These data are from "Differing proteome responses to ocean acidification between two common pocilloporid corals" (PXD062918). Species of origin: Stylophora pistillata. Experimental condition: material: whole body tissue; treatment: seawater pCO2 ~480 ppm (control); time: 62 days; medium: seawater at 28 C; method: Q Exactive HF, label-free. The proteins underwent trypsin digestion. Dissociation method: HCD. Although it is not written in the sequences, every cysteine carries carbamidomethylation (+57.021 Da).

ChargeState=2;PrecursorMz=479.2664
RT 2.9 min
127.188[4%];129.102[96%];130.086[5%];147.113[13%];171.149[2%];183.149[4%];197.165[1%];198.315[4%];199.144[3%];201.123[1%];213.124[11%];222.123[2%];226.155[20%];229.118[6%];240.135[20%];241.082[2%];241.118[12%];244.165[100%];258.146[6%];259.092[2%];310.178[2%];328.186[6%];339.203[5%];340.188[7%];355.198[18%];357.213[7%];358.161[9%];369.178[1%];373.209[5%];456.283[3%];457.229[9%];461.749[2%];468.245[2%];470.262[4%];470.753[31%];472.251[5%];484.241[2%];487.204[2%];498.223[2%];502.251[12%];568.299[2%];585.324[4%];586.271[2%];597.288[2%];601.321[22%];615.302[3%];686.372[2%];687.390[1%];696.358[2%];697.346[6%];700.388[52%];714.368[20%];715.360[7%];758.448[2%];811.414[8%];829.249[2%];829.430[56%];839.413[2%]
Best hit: KEVVEEPK, 99%
Mods: none
Elemental formula: C42H72N10O15
Theoretical neutral mass: 956.5179 Da
Mass error: +0.4 ppm
Intensity explained: 90%
Cleavages seen: 7 of 7
Organism: Stylophora pistillata
Neutral mass: 956.518 Da
Residues whose order the peaks leave open: none
Peak identities: 147.113 -> y(1); 244.165 -> y(2); 373.209 -> y(3); 502.251 -> y(4); 601.321 -> y(5); 700.388 -> y(6); 829.430 -> y(7); 258.146 -> b(2); 357.213 -> b(3); 456.283 -> b(4); 585.324 -> b(5); 714.368 -> b(6); 811.414 -> b(7); 129.102 -> y(1)-18; 130.086 -> y(1)-17; 226.155 -> y(2)-18; 355.198 -> y(3)-18; 484.241 -> y(4)-18; 240.135 -> b(2)-18; 241.118 -> b(2)-17; 339.203 -> b(3)-18; 340.188 -> b(3)-17; 568.299 -> b(5)-17; 696.358 -> b(6)-18; 697.346 -> b(6)-17; 686.372 -> a(6); 470.262 -> parent-18^2; 470.753 -> parent-17^2; 171.149 -> internal VV-28; 199.144 -> internal VV; 201.123 -> internal EV-28; 229.118 -> internal EV; 241.082 -> internal EE-18; 259.092 -> internal EE; 310.178 -> internal EVV-18; 328.186 -> internal EVV; 358.161 -> internal VEE; 457.229 -> internal EVVE